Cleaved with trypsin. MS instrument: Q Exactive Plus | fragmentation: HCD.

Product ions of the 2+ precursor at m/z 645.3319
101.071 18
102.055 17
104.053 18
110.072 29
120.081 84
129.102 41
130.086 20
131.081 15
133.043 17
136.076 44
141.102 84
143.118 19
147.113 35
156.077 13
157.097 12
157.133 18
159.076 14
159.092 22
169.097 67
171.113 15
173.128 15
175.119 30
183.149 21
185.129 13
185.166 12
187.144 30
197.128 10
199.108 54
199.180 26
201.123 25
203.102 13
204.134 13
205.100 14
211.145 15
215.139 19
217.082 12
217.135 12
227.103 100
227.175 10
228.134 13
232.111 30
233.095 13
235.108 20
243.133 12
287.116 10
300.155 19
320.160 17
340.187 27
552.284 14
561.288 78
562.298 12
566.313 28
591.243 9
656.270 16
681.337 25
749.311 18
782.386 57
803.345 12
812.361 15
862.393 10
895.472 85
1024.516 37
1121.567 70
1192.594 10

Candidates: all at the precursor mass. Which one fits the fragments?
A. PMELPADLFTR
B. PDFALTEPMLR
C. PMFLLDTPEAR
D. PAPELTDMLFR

D, PAPELTDMLFR. Matching b and y ions: 2 for A, 2 for B, 2 for C and 10 for D.

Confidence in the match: secure, 99%
Assignments:
* 175.119 = y1
* 566.313 = y4
* 681.337 = y5
* 782.386 = y6
* 895.472 = y7
* 1024.516 = y8
* 1121.567 = y9
* 561.288 = y9++
* 1192.594 = y10
* 169.097 = b2
* 552.284 = y9-H2O++
* 141.102 = a2
* 187.144 = internal LT-CO
* 197.128 = internal LT-H2O
* 199.108 = internal PE-CO
* 215.139 = internal LT
* 217.082 = internal TD
* 227.103 = internal PE
* 243.133 = internal EL
* 340.187 = internal PEL
* 102.055 = immonium E
* 104.053 = immonium M
* 120.081 = immonium F